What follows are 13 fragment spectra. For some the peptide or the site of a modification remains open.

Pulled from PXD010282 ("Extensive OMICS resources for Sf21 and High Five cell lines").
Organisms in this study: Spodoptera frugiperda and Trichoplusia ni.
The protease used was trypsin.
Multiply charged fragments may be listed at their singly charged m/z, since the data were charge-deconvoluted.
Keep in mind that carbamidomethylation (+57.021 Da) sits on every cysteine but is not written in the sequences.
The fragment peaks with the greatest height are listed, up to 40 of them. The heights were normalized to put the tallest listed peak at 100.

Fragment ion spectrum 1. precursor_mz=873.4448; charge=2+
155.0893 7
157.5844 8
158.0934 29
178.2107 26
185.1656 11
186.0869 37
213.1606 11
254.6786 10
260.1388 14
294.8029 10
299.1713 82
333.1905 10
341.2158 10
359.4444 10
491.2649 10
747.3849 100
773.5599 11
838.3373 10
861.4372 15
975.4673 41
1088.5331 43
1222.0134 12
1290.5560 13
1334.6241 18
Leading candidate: NALLNMINNPQNNFK as its M+1 isotope 0.90
Calculated mass: 1743.8726 Da | Bonds covered: 6 of 14
Matched peaks: a2 at 158.0934, b2 at 186.0869, b3 at 299.1713, y6 at 747.3849, y7 at 861.4372, y8 at 975.4673, y9 at 1088.5331

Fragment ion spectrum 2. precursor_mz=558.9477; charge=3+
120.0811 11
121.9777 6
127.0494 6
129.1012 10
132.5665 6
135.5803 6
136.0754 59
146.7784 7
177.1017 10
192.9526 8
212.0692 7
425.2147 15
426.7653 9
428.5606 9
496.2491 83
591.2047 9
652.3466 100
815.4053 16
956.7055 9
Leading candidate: GFQNLIDAYGVASYR as its M+1 isotope 0.90
Calculated mass: 1672.8209 Da | Bonds covered: 4 of 14
Matched peaks: imm(F) at 120.0811, imm(Y) at 136.0754, a2 at 177.1017, y3 at 425.2147, y4 at 496.2491, y6 at 652.3466, y7 at 815.4053

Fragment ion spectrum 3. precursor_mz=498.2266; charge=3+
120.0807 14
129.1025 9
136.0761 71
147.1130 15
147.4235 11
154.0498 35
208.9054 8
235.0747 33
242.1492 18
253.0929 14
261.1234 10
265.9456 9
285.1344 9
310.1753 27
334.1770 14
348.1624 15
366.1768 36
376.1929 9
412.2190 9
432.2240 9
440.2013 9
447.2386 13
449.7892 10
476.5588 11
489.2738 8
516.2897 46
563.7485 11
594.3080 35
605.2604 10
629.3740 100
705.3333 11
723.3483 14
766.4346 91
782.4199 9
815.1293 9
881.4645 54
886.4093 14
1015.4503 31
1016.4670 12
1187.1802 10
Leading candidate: SM(ox)LQEYEFHYK as its M+2 isotope 0.99
Calculated mass: 1489.6548 Da | Bonds covered: 9 of 10
Matched peaks: imm(F) at 120.0807, y1-H2O at 129.1025, imm(Y) at 136.0761, y1 at 147.1130, b2 at 235.0747, y2 at 310.1753, b3 at 348.1624, b4-CH4SO at 412.2190, y3 at 447.2386, y8-NH3²⁺ at 563.7485, y4 at 594.3080, b5 at 605.2604, y5-H2O at 705.3333, y5 at 723.3483, y6 at 886.4093, y7 at 1015.4503

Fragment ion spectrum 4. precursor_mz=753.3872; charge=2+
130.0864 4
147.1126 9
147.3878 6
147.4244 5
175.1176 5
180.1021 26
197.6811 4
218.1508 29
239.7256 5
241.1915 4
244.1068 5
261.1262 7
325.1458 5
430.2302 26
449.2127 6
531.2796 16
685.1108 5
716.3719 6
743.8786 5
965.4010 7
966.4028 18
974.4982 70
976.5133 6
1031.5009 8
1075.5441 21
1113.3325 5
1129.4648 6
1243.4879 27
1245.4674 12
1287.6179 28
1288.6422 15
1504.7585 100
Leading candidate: RYEPLTVDTPDAK as its M+1 isotope 0.90
Calculated mass: 1503.7569 Da | Bonds covered: 5 of 12
Matched peaks: y1-NH3 at 130.0864, y1 at 147.1126, y2 at 218.1508, y4 at 430.2302, b3 at 449.2127, y5 at 531.2796, precursor-H2O²⁺ at 743.8786, b8 at 974.4982, b9 at 1075.5441, b11 at 1287.6179, precursor at 1504.7585

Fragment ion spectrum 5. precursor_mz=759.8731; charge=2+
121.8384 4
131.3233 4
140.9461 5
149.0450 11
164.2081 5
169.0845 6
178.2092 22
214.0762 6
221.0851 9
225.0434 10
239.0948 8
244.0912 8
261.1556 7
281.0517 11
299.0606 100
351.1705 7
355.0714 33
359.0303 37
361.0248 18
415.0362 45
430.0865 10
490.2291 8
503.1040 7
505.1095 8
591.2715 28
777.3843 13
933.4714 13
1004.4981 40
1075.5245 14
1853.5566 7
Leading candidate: LSNEAAGVSVTNN(deam)NK 0.60; else LSNEAAGVSVTN(deam)NNK 0.30; else LSNEAAGVSVTNNN(deam)K 0.05
Localization is not certain.
Matched peaks under the best match: y2 at 261.1556, y4 at 490.2291, y5 at 591.2715, y7 at 777.3843, y9 at 933.4714, y10 at 1004.4981, y11 at 1075.5245

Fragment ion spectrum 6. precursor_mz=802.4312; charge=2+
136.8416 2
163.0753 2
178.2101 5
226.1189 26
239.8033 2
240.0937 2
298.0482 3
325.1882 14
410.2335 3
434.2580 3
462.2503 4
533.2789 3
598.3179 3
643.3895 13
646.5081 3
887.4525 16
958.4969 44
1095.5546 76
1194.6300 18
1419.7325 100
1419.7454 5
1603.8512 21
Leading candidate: ALPQVHAEN(deam)GNIIAR 0.90
Calculated mass: 1602.8478 Da | Mass error: +0.0 ppm | Bonds covered: 6 of 14
Matched peaks: int. PQ at 226.1189, int. PQV at 325.1882, y6 at 643.3895, y8 at 887.4525, y9 at 958.4969, y10 at 1095.5546, y11 at 1194.6300, y13 at 1419.7325, precursor at 1603.8512

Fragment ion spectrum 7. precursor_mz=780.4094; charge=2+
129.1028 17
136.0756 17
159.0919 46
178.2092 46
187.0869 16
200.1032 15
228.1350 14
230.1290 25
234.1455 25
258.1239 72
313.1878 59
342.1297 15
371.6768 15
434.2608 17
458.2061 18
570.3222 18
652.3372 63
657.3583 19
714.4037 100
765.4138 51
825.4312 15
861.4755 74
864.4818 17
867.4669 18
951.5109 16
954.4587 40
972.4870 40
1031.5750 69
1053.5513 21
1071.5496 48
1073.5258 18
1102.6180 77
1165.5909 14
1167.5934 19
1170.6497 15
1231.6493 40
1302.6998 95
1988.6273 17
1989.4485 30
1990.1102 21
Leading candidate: AWAEAGLFPVEELK 0.90
Calculated mass: 1558.8031 Da | Mass error: +0.7 ppm | Bonds covered: 6 of 13
Matched peaks: y1-H2O at 129.1028, imm(W) at 159.0919, a2 at 230.1290, b2 at 258.1239, b4 at 458.2061, y6 at 714.4037, y7 at 861.4755, y9 at 1031.5750, y10 at 1102.6180, y11 at 1231.6493, y12 at 1302.6998

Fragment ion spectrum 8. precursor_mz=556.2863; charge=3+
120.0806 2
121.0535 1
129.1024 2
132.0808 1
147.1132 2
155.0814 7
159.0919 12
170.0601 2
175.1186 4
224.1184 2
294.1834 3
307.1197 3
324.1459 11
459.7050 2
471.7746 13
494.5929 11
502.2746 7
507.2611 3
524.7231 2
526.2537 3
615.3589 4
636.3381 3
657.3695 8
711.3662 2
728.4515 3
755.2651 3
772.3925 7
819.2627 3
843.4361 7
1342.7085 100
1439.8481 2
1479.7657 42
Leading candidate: WHAEREELIQAQR as its M+1 isotope 0.50; else WHAEREELLQAQR as its M+1 isotope 0.50
The sequence fits with Ile and with Leu.
Matched peaks under the best match: imm(W) at 159.0919, y1 at 175.1186, b2 at 324.1459, y4 at 502.2746, b8²⁺ at 526.2537, y5 at 615.3589, y10²⁺ at 636.3381, y11 at 1342.7085, y12 at 1479.7657

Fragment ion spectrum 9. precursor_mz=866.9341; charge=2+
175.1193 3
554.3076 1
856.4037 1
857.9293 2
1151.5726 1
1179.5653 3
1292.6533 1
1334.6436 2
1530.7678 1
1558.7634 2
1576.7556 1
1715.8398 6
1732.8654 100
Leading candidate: GLVENFSIPAELHER plus a sodium ion in place of a proton (+21.982 Da), site not determined 0.40
Matched peaks: y1 at 175.1193, y4 at 554.3076, precursor-H2O²⁺ at 857.9293, a11 at 1151.5726, b11 at 1179.5653, b12 at 1292.6533, a14 at 1530.7678, b14 at 1558.7634, precursor at 1732.8654

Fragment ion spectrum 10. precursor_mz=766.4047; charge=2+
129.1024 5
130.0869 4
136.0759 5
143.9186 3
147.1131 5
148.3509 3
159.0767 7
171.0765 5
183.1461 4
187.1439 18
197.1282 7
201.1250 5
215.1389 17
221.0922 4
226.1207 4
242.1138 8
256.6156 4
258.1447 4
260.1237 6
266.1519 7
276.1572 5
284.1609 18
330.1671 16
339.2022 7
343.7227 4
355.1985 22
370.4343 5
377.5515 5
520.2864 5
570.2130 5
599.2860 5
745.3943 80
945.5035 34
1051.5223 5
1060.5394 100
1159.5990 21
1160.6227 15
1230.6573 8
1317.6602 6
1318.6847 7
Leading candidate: LTSAVN(deam)SLPQLMEK 0.99
Calculated mass: 1530.7963 Da | Mass error: -1.0 ppm | Bonds covered: 9 of 13
Matched peaks: y1-H2O at 129.1024, y1-NH3 at 130.0869, y1 at 147.1131, int. SA at 159.0767, a2 at 187.1439, b2-H2O at 197.1282, int. SL at 201.1250, b2 at 215.1389, int. PQ at 226.1207, int. TSA-H2O at 242.1138, y2-H2O at 258.1447, int. TSA at 260.1237, y2 at 276.1572, b3-H2O at 284.1609, int. LPQ at 339.2022, b4-H2O at 355.1985, y4 at 520.2864, int. PQLME at 599.2860, y6 at 745.3943, y8 at 945.5035, y9 at 1060.5394, y10 at 1159.5990, y11 at 1230.6573, y12 at 1317.6602

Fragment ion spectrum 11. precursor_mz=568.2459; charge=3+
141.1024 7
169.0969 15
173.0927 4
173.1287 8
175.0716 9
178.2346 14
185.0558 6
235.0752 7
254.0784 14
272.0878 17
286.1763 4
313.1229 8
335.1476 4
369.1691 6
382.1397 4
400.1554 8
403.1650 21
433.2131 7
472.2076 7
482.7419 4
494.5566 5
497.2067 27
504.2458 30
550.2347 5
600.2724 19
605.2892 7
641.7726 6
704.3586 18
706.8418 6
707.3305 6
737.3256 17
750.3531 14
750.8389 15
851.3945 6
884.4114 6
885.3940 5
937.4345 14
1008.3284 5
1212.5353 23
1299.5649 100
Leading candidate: DSSISAEQ(deam)FHQHCR 0.90
Calculated mass: 1701.7165 Da | Mass error: -0.4 ppm | Bonds covered: 7 of 13
Matched peaks: a2 at 175.0716, b2-H2O at 185.0558, b3-H2O at 272.0878, y2 at 335.1476, y5²⁺ at 369.1691, y3 at 472.2076, y4 at 600.2724, y10-H2O²⁺ at 641.7726, y11²⁺ at 707.3305, y5 at 737.3256, y12²⁺ at 750.8389, y6 at 884.4114

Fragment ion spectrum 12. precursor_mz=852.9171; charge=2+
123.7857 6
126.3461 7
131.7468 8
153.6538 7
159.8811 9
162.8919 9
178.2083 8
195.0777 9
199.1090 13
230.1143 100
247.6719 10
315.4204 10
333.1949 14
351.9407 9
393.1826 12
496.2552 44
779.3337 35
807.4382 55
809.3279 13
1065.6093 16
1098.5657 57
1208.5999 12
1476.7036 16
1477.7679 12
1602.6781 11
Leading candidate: TQYDVSGFPTIYWK 0.90
Calculated mass: 1703.8195 Da | Mass error: +0.1 ppm | Bonds covered: 6 of 13
Matched peaks: int. PT at 199.1090, b2 at 230.1143, y2 at 333.1949, b3 at 393.1826, y3 at 496.2552, y6 at 807.4382, y9 at 1098.5657

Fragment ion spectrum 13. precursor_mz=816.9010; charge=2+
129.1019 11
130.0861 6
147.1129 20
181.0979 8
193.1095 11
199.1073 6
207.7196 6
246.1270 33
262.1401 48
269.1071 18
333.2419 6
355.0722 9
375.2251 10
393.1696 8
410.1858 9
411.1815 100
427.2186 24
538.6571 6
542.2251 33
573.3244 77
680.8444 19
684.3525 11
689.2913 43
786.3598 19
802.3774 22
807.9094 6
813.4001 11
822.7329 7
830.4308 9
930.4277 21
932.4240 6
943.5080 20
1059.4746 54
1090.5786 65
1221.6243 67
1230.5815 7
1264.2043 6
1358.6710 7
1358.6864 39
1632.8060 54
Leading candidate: CLHMFLQEPTIDK as its M+1 isotope 0.99
Calculated mass: 1630.7847 Da | Bonds covered: 10 of 12
Matched peaks: y1-H2O at 129.1019, y1-NH3 at 130.0861, y1 at 147.1129, int. PT-H2O at 181.0979, int. PT at 199.1073, a2 at 246.1270, y2 at 262.1401, int. HM at 269.1071, y3 at 375.2251, b3-H2O at 393.1696, b3 at 411.1815, int. PTID at 427.2186, b4 at 542.2251, y5 at 573.3244, y6-H2O at 684.3525, b5 at 689.2913, b6 at 802.3774, y7-NH3 at 813.4001, y7 at 830.4308, b7 at 930.4277, y8 at 943.5080, b8 at 1059.4746, y9 at 1090.5786, y10 at 1221.6243, y11 at 1358.6710